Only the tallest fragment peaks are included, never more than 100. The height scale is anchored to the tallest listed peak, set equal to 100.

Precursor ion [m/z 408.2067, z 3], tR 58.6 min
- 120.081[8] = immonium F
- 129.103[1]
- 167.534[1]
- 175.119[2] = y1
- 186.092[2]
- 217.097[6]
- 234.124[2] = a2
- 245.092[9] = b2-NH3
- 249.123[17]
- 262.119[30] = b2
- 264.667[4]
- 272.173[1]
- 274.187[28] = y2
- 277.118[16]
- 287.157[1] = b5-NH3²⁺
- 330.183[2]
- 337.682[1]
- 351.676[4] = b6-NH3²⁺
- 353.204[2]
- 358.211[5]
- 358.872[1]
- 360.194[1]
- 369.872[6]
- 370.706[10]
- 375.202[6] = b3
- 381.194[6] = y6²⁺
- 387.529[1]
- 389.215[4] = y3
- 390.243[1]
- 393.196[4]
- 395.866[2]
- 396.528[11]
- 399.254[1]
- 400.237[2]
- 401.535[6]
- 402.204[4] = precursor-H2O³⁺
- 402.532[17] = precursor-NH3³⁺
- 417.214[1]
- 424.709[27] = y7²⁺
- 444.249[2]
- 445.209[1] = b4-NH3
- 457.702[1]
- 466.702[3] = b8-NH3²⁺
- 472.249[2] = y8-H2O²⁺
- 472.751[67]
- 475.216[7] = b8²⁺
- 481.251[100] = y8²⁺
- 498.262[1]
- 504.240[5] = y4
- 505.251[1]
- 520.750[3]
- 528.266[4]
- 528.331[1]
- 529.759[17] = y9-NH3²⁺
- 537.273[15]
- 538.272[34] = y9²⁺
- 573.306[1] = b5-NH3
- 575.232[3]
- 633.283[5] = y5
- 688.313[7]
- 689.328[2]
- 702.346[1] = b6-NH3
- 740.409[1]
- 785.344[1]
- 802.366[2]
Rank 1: FNLSKEDDVR
Match confidence: confident
Also possible: -
Chemical formula: C52H83N15O19
Calculated mass: 1221.5990 Da
Precursor mass error: -0.6 ppm
Share of listed intensity explained: 60%
Bonds covered: 9 of 9
Source protein: Small ribosomal subunit protein eS6 (RPS6, P62753)
Residues: 145-154
Taxon: Homo sapiens
Residues whose order the peaks leave open: none

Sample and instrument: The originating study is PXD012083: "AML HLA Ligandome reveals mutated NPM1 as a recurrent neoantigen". The sample is from Homo sapiens. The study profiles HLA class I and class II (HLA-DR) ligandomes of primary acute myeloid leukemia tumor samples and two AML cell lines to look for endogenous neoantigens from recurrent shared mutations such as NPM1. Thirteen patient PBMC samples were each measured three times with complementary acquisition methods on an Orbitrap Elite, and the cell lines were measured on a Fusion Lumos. Conditions of this sample: material: peripheral blood mononuclear cells; clinical group: acute myeloid leukemia; extract: HLA-bound peptides (immunoprecipitation). Keep in mind that nobody digested this sample with a protease before measuring it. Peptides were fragmented with CID.